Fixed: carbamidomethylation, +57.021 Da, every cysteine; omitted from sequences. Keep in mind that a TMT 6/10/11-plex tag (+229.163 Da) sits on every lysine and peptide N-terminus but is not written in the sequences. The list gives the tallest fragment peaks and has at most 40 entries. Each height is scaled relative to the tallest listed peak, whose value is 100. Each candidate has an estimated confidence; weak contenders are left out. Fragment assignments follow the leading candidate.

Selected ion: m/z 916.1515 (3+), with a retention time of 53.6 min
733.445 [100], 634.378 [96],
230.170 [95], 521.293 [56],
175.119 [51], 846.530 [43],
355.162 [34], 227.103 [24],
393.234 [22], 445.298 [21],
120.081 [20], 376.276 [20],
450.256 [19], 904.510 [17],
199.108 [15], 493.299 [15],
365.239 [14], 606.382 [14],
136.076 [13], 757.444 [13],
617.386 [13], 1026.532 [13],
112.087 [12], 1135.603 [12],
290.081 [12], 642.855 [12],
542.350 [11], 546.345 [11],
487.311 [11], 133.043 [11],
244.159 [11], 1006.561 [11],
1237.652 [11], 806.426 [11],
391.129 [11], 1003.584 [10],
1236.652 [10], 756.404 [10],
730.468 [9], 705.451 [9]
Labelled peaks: {"175.119": "y1+ +R", "487.311": "y4+ +VGR", "244.159": "y4++", "642.855": "y11++", "806.426": "y14++ +TPE", "393.234": "b1+ +Y", "450.256": "b2+ +G", "521.293": "b3+ +A", "634.378": "b4+ +L", "733.445": "b5+ +V", "846.530": "b6+ +I", "1006.561": "b7+ +C", "1135.603": "b8+ +E", "1236.652": "b9+ +T", "1026.532": "y9-NH3+", "365.239": "a1+", "493.299": "a3+", "606.382": "a4+", "705.451": "a5+", "199.108": "TP internal", "227.103": "PE internal", "290.081": "CE internal", "355.162": "PEQ internal", "391.129": "CET internal", "112.087": "imm R-NH3", "133.043": "imm C(cam)", "136.076": "imm Y", "230.170": "cleaved tag", "1237.652": "b9+ 13C"}
Candidates:
  YGALVICETPEQIANLEEVGRR - confident
Mods: only the fixed ones
Molecular formula: C116[13C]4H197N32[15N]O38S
Calculated mass: 2745.4323 Da
Error: +0.2 ppm
Bond coverage: 12 of 21
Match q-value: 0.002
Species: Mus musculus
Neutral mass: 2745.433 Da

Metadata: The sample comes from Mus musculus. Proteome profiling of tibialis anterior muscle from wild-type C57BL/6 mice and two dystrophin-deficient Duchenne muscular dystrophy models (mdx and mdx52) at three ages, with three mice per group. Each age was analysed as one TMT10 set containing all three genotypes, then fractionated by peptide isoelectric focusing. Recorded for this sample: strain: C57BL/6 background; material: tibialis anterior muscle; health: mixed: healthy and Duchenne muscular dystrophy models; time: 16 weeks of age; multiplexed genotypes: wild type, mdx, mdx52 (3 mice each); fraction: IEF fraction 51. Digestion protease: trypsin. Measured on Q Exactive (HCD).